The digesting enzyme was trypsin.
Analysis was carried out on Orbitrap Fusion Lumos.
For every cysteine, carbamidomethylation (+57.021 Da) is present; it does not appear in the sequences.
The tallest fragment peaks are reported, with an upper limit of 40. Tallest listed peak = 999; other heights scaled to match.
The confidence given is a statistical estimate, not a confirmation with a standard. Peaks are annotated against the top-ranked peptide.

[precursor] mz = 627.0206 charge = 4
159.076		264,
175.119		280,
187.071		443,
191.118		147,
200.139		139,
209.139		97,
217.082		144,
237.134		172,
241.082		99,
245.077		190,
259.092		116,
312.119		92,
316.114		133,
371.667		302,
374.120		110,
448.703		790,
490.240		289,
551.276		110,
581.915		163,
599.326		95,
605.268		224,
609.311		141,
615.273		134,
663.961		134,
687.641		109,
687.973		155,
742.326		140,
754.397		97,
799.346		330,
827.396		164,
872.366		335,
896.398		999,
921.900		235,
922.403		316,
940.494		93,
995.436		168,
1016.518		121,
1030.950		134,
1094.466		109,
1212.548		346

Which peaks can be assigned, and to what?
159.076 is a_2, 175.119 is y_1, 187.071 is b_2, 217.082 is internal-DE-CO, 241.082 is internal-EE-H2O, 245.077 is internal-DE, 259.092 is internal-EE, 316.114 is b_3, 371.667 is y_5 2+, 374.120 is internal-DEE, 448.703 is y_7 2+, 490.240 is y_3, 581.915 is y_15 3+, 605.268 is y_4, 663.961 is y_17 3+, 687.641 is y_18 3+, 687.973 is y_18 3+ M+1, 742.326 is y_5, 799.346 is y_6, 872.366 is y_15 2+, 896.398 is y_7, 921.900 is y_16 2+, 922.403 is y_16 2+ M+1, 995.436 is y_17 2+, 1030.950 is y_18 2+

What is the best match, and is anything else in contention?
ADEEAFVADRDDSSTPGHDWER (confidence 99%)

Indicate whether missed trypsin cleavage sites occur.
Missed after R10; count 1.

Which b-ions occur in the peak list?
b2 and b3.

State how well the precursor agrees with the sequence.
The m/z calculates to 627.0192, so the error is +2.3 ppm.

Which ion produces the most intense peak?
m/z 896.398 is y_7: the last 7 residues (PGHDWER), charge 1+.